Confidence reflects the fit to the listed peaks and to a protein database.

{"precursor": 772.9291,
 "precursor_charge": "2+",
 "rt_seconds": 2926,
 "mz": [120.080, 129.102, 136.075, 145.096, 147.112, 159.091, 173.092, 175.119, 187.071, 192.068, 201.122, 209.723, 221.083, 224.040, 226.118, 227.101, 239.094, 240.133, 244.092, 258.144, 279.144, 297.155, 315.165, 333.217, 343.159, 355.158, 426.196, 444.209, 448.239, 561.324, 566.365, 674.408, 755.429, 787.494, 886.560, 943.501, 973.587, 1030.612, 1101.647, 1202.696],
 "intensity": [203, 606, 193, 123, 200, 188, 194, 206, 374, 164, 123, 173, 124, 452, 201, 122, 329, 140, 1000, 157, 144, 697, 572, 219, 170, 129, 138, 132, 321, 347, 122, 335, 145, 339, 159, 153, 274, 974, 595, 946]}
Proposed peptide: ADGVTAGSVLLLDSVK
How sure: 0.99
Alternatives: none
Modifications: none
Molecular formula: C67H117N17O24
Intensity explained: 67%
Backbone bonds with an ion: 12 of 15
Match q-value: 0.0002
Matched peaks: y1 147.112, y4 448.239, y5 561.324, y6 674.408, y7 787.494, y8 886.560, y9 973.587, y10 1030.612, y11 1101.647, y12 1202.696, b2 187.071, b3 244.092, b4 343.159, b5 444.209, y1-H2O 129.102, b5-H2O 426.196, a4 315.165, internal-TA-CO 145.096, internal-TA 173.092, internal-VT 201.122, internal-GVT-H2O 240.133, internal-GVT 258.144

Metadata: The protein sample was treated with trypsin for digestion. Instrument of acquisition: Q Exactive HF.